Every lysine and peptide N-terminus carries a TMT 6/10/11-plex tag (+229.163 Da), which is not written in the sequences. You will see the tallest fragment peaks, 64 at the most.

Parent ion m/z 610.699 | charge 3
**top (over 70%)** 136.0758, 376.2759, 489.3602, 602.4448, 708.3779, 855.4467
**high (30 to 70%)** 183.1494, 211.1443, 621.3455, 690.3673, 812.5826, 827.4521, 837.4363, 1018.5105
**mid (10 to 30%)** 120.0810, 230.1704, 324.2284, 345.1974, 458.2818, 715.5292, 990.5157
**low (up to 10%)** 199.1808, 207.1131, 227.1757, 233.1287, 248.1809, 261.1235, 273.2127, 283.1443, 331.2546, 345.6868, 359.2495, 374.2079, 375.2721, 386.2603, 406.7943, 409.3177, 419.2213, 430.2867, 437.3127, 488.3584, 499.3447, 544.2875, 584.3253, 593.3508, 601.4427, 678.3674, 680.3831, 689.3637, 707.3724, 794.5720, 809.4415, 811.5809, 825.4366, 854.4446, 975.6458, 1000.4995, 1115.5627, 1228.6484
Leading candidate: DIYSFYPLLIK - 99%
Formula: C85[13C]8H142N14[15N]2O21; Calculated monoisotopic mass: 1829.0745 Da; Intensity explained: 96%; Bonds covered: 10 of 10; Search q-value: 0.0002; Residues the ladder does not order: none
Annotation:
| m/z | ion |
|---|---|
| 120.0810 | Imm-F |
| 136.0758 | Imm-Y |
| 183.1494 | internal PL-CO |
| 199.1808 | internal LL-CO |
| 211.1443 | internal PL |
| 227.1757 | internal LL |
| 230.1704 | cleaved tag |
| 233.1287 | internal YP-CO |
| 261.1235 | internal YP |
| 324.2284 | internal PLL |
| 345.1974 | b1 |
| 359.2495 | y1-NH3 |
| 374.2079 | internal YPL |
| 376.2759 | y1 |
| 406.7943 | y5²⁺ |
| 430.2867 | a2 |
| 437.3127 | internal PLLI |
| 458.2818 | b2 |
| 489.3602 | y2 |
| 593.3508 | a3 |
| 602.4448 | y3 |
| 621.3455 | b3 |
| 680.3831 | a4 |
| 690.3673 | b4-H2O |
| 708.3779 | b4 |
| 715.5292 | y4 |
| 812.5826 | y5 |
| 827.4521 | a5 |
| 837.4363 | b5-H2O |
| 855.4467 | b5 |
| 975.6458 | y6 |
| 990.5157 | a6 |
| 1000.4995 | b6-H2O |
| 1018.5105 | b6 |
| 1115.5627 | b7 |
| 1228.6484 | b8 |

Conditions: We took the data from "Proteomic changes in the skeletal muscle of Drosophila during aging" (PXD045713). Source species: Drosophila melanogaster. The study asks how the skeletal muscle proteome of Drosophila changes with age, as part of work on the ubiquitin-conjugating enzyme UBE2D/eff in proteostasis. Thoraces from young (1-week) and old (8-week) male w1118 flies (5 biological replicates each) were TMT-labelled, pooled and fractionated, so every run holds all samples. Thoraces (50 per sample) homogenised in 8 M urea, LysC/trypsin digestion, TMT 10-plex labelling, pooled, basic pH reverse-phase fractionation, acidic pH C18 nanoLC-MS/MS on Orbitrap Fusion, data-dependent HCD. The sample: run type: fraction series; strain: w1118; material: thorax (skeletal muscle), male; mixed conditions: age 1 week and 8 weeks; fraction: 15. Cleavage enzyme: trypsin. The fragmentation method was HCD, and the measurements were made on Orbitrap Fusion.